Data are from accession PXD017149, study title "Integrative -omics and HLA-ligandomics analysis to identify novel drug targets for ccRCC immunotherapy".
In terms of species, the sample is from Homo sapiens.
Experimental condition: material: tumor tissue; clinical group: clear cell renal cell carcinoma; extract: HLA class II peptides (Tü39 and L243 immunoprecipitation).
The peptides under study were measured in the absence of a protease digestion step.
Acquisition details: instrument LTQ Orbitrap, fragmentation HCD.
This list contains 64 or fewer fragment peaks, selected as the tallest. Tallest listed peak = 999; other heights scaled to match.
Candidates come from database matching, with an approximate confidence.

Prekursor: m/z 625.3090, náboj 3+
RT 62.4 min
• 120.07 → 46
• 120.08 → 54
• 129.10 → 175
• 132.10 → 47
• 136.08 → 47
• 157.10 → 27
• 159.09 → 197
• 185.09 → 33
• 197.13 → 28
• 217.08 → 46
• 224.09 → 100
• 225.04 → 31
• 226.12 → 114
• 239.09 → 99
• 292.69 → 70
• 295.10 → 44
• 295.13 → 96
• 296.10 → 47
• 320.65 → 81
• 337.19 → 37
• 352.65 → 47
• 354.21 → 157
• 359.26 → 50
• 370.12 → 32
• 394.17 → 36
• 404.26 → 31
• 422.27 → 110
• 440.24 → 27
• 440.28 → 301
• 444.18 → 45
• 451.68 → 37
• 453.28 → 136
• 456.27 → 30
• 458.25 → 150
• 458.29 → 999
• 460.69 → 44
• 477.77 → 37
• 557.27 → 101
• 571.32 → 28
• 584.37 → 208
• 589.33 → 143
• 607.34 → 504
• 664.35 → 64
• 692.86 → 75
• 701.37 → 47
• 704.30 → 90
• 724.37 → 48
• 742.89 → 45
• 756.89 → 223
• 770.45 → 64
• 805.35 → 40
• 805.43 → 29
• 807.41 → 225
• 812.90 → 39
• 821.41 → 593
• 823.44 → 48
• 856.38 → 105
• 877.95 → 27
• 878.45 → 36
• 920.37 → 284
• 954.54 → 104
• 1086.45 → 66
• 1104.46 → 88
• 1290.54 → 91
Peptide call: DGRDIM(+15.99)TDPSWPQKVI
Confidence: 99%
Modifications: oxidation on M6
Chemical formula: C81H128N22O27S
Precursor error: +0.6 ppm
Explained intensity: 31%
Protein: Collagen alpha-1(XV) chain (COL15A1, P39059)
Observed mass: 1872.905 Da
Annotated peaks:
• 120.07 → 46 <?>
• 120.08 → 54 <?>
• 129.10 → 175 <?>
• 132.10 → 47 <y(1)>
• 136.08 → 47 <?>
• 157.10 → 27 <?>
• 159.09 → 197 <imm(W)>
• 185.09 → 33 <?>
• 197.13 → 28 <?>
• 217.08 → 46 <?>
• 224.09 → 100 <?>
• 225.04 → 31 <?>
• 226.12 → 114 <?>
• 239.09 → 99 <?>
• 292.69 → 70 <y(5)²⁺>
• 295.10 → 44 <?>
• 295.13 → 96 <?>
• 296.10 → 47 <?>
• 320.65 → 81 <?>
• 337.19 → 37 <?>
• 352.65 → 47 <b(6)²⁺>
• 354.21 → 157 <internal PQK>
• 359.26 → 50 <y(3)>
• 370.12 → 32 <?>
• 394.17 → 36 <b(7)-H2O²⁺>
• 404.26 → 31 <?>
• 422.27 → 110 <?>
• 440.24 → 27 <?>
• 440.28 → 301 <?>
• 444.18 → 45 <b(4)>
• 451.68 → 37 <b(8)-H2O²⁺>
• 453.28 → 136 <internal PQKV>
• 456.27 → 30 <?>
• 458.25 → 150 <?>
• 458.29 → 999 <?>
• 460.69 → 44 <b(8)²⁺>
• 477.77 → 37 <y(8)²⁺>
• 557.27 → 101 <b(5)>
• 571.32 → 28 <?>
• 584.37 → 208 <y(5)>
• 589.33 → 143 <?>
• 607.34 → 504 <?>
• 664.35 → 64 <?>
• 692.86 → 75 <?>
• 701.37 → 47 <?>
• 704.30 → 90 <b(6)>
• 724.37 → 48 <internal PSWPQK>
• 742.89 → 45 <?>
• 756.89 → 223 <?>
• 770.45 → 64 <y(6)>
• 805.35 → 40 <b(7)>
• 805.43 → 29 <?>
• 807.41 → 225 <?>
• 812.90 → 39 <?>
• 821.41 → 593 <?>
• 823.44 → 48 <?>
• 856.38 → 105 <b(8)-CH4SO>
• 877.95 → 27 <?>
• 878.45 → 36 <?>
• 920.37 → 284 <b(8)>
• 954.54 → 104 <y(8)>
• 1086.45 → 66 <b(10)-H2O>
• 1104.46 → 88 <b(10)>
• 1290.54 → 91 <b(11)>